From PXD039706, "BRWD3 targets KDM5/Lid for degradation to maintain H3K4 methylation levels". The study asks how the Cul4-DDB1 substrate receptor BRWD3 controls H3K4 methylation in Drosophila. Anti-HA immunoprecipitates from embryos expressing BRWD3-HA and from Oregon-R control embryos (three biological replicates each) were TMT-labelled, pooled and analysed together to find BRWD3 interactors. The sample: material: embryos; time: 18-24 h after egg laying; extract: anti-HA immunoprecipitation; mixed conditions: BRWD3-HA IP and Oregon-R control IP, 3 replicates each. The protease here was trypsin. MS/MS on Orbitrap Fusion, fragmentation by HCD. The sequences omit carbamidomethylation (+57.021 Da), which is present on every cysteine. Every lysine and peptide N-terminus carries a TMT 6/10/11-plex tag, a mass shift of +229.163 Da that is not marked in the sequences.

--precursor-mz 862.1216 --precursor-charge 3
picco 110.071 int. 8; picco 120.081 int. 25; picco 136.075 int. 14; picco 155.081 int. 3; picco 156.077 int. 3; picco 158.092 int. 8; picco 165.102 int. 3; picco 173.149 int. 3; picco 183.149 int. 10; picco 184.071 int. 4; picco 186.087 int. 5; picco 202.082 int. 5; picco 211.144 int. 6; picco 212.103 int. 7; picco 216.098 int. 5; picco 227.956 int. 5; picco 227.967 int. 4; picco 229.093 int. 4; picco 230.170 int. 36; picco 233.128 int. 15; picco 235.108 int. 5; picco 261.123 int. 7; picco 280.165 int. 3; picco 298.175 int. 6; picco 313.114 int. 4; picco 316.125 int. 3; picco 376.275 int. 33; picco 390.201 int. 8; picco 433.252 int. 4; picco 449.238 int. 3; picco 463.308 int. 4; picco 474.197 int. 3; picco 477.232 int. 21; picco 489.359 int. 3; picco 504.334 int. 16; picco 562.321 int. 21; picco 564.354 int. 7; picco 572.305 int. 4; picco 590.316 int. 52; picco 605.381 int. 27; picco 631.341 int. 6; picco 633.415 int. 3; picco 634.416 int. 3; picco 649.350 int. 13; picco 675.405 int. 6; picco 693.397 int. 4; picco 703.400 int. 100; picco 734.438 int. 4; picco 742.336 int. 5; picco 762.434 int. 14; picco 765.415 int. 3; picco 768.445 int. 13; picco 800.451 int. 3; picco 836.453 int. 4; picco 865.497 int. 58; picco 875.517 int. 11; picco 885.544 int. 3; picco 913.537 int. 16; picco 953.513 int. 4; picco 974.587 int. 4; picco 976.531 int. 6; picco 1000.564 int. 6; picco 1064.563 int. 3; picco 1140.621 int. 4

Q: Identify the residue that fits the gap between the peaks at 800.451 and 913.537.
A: It works out to 113.086, which fits leucine or isoleucine (L/I) (residue mass 113.084).

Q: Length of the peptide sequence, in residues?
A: A total of 18 residues.

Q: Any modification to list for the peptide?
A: No.

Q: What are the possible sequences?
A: CSILPLSNNTDFQPYTQK (prob. 99%)

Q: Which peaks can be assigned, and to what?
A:
ion	m/z
immonium F	120.081
immonium Y	136.075
int. LP-28	183.149
int. SN-18	184.071
int. SN	202.082
int. LP	211.144
int. NT	216.098
int. NN	229.093
intact tag	230.170
int. PY-28	233.128
int. PY	261.123
int. PLS-18	280.165
int. PLS	298.175
int. SNN	316.125
y1	376.275
b1	390.201
y5(2+)	433.252
a2	449.238
b2	477.232
y2	504.334
a3	562.321
b3-18	572.305
b3	590.316
y3	605.381
a4	675.405
b4	703.400
y4	768.445
b5	800.451
y5	865.497
a6	885.544
b6	913.537
y6-17	976.531
b7	1000.564
y7	1140.621